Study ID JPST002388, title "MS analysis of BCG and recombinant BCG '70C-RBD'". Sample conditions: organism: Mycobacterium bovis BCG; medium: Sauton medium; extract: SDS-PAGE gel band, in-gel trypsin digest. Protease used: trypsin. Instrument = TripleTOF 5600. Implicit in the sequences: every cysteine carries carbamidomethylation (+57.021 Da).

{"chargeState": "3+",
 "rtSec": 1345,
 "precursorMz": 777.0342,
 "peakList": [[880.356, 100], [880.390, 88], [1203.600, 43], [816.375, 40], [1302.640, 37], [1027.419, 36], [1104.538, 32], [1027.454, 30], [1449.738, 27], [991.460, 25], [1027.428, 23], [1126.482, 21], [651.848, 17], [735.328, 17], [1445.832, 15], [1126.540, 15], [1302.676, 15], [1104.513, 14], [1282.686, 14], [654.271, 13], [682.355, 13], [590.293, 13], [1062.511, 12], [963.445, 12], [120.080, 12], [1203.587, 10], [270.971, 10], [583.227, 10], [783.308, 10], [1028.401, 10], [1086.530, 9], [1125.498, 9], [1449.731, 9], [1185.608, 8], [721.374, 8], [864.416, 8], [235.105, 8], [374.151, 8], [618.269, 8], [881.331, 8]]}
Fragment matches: 583.227 (y4+), 654.271 (y5+), 783.308 (y6+), 880.356 (y7+), 1027.428 (y8+), 1126.482 (y9+), 235.105 (b2+), 735.328 (b8+), 991.460 (b11+), 1104.538 (b12+), 1203.600 (b13+), 1302.676 (b14+), 1449.738 (b15+), 1086.530 (b12-H2O+), 1185.608 (b13-H2O+), 963.445 (a11+), 120.080 (immonium F)
Interpretation: YAGEAATAGAQLVVFPEATM[Oxidation]CR (90%)
Mods: oxidation on M20
Explained intensity: 47%
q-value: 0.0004
Neutral mass: 2328.081 Da
Residues the ladder does not order: Y1-A2, G3-A8, G9-Q11, T19-R22